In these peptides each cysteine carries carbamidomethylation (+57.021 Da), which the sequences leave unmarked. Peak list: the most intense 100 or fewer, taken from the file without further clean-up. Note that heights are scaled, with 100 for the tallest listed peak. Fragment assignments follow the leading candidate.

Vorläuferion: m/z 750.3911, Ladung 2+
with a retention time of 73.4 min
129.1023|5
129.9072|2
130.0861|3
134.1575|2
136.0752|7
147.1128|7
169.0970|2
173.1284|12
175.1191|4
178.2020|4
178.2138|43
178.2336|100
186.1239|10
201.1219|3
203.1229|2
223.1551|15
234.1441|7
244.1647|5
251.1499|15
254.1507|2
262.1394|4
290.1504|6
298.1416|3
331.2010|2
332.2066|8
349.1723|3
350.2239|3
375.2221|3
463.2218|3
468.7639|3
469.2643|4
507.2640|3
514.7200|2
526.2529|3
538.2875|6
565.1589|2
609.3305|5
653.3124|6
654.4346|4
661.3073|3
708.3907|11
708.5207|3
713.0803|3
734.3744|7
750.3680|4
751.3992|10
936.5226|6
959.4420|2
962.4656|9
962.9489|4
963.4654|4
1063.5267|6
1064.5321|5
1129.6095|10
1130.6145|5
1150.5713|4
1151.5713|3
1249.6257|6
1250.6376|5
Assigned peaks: 129.10 [y1-H2O]; 130.09 [y1-NH3]; 136.08 [Imm-Y]; 147.11 [y1]; 223.16 [a2]; 251.15 [b2]; 262.14 [y2]; 298.14 [internal PEA]; 332.21 [b3-H2O]; 350.22 [b3]; 375.22 [y3]; 463.22 [internal AIDY]; 526.25 [internal PEAID]; 538.29 [y4]; 653.31 [y5]; 734.37 [b7]; 1063.53 [y9]; 1064.53 [y9 isotope]; 1150.57 [y10]; 1151.57 [y10 isotope]; 1249.63 [y11]; 1250.64 [y11 isotope]
Proposed peptide: HLVSPEAIDYLDK
Assignment confidence: 99%
Error: +0.6 ppm; Matched intensity: 29%; Bond coverage: 9 of 12; Observed mass: 1498.768 Da; Order not shown by the fragments: H1-L2, P5-A7

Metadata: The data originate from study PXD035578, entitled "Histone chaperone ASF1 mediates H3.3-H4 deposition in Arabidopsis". The sample material stems from Arabidopsis thaliana. Conditions of this sample: strain: Col-0; method: IP-MS, 140 min gradient, Orbitrap. The digestion used trypsin. Fragmentation was done with HCD.